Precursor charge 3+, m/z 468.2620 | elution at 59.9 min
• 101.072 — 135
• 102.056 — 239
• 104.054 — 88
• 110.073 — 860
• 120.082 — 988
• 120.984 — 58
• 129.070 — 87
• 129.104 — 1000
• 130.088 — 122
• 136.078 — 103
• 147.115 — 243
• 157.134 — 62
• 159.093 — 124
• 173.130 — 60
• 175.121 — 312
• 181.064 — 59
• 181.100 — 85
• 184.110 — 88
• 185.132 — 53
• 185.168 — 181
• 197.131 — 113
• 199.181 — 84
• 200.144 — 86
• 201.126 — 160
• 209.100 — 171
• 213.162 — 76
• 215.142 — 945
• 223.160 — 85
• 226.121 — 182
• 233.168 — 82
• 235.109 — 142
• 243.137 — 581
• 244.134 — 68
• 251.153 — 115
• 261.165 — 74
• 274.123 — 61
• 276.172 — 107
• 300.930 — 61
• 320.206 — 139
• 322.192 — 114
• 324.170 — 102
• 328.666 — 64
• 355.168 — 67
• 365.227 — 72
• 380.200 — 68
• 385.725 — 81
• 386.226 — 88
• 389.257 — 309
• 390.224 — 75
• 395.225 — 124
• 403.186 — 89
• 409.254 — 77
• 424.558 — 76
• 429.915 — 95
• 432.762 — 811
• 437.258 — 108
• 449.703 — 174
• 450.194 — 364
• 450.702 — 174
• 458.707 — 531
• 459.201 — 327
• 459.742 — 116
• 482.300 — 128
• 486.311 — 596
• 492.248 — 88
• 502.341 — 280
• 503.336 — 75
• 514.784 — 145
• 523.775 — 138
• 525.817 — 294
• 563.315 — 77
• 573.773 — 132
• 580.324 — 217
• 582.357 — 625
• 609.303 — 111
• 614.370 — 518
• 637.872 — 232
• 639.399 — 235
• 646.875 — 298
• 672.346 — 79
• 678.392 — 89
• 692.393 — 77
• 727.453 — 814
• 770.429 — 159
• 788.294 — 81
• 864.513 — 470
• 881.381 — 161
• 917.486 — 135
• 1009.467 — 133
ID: DKLEFMHILTR
Chance of being right: 98%
Chemical formula: C63H103N17O17S
Mass error: +14.5 ppm
Share of listed intensity explained: 25%
Cleavages seen: 9 of 10
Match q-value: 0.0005
Protein match: Caspase-3 (CASP3, P42574)
Residues: 228-238
Taxon: Homo sapiens
Cleavage: one end was not made by the enzyme
What each peak is: 175.121 -> y1; 276.172 -> y2; 389.257 -> y3; 502.341 -> y4; 639.399 -> y5; 320.206 -> y5^2; 770.429 -> y6; 385.725 -> y6^2; 523.775 -> y8^2; 580.324 -> y9^2; 429.915 -> y10^3; 244.134 -> b2; 514.784 -> y8-18^2; 226.121 -> b2-18; 102.056 -> imm. E; 104.054 -> imm. M; 110.073 -> imm. H; 120.082 -> imm. F

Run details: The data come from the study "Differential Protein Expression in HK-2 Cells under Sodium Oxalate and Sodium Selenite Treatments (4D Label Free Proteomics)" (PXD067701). Taxonomy: Homo sapiens. The sample: strain: HK-2; material: cells. Cleavage enzyme: trypsin. Instrument used: Q Exactive. Fragmentation used: HCD.